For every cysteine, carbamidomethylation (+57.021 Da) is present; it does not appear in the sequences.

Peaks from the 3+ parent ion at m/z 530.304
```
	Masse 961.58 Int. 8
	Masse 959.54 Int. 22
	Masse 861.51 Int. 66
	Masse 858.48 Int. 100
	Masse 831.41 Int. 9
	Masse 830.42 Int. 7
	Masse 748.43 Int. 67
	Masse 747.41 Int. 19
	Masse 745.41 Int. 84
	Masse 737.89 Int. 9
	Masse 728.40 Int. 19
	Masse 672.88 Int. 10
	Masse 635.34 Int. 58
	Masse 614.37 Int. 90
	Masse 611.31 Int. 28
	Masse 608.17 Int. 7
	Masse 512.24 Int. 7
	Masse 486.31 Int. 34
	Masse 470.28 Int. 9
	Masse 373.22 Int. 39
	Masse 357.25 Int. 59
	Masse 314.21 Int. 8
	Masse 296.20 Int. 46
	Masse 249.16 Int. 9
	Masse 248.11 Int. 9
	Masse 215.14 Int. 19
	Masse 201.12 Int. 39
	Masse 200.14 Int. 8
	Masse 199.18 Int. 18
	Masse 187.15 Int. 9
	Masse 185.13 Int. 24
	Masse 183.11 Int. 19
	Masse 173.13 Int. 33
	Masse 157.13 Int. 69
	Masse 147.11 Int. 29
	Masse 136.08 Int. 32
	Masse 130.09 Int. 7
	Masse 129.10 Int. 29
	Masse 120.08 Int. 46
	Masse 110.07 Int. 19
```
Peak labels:
147.11 → y1
357.25 → y3
635.34 → y5
748.43 → y6
861.51 → y7
185.13 → b2
129.10 → y1-H2O
130.09 → y1-NH3
512.24 → b5-H2O
611.31 → b6-H2O
157.13 → a2
136.08 → Y immonium
Interpretation: AIEESVVLIYDPIK
Reliability: probable
Modifications: none
Chemical formula: C74H121N15O23
Theoretical neutral mass: 1587.8760 Da
Cleavages seen: 6 of 13
Measured neutral mass: 1587.890 Da

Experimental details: The sample under study is from Homo sapiens. Which fragmentation method? HCD.